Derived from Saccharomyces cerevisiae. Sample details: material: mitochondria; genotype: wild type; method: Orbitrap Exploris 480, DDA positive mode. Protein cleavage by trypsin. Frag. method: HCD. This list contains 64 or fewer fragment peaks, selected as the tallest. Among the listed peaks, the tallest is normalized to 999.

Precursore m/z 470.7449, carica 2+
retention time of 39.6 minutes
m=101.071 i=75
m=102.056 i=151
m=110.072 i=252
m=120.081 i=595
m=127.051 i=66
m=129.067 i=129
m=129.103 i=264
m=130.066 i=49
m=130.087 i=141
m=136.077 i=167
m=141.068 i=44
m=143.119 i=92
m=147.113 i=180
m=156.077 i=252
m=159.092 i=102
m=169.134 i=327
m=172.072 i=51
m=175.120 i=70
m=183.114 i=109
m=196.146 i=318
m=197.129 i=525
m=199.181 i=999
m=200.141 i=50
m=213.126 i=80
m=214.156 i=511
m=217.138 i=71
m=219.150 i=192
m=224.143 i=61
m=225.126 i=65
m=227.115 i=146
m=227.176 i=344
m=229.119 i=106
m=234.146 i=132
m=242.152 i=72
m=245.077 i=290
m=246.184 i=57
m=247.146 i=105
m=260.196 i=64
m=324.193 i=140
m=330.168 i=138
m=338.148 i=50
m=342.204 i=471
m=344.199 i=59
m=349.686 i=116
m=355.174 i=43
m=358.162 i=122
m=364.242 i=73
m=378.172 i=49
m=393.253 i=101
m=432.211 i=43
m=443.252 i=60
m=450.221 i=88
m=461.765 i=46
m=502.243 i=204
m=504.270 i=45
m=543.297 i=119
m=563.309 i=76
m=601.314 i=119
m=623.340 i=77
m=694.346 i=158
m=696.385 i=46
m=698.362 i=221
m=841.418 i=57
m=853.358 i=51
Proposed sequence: VFMLTDSK
Confidence: high
Chemical formula: C42H69N9O13S; Calculated monoisotopic mass: 939.4736 Da; Precursor error: +1.8 ppm; Matched intensity: 20%; Protein's organism: Saccharomyces cerevisiae; Order taken from the database: T5-D6
Fragment assignments: {"120.081": "imm. F", "129.103": "y1-H2O", "219.150": "a2", "147.113": "y1", "694.346": "y6", "130.087": "y1-NH3", "234.146": "y2", "247.146": "b2", "450.221": "y4", "563.309": "y5", "841.418": "y7", "432.211": "y4-H2O"}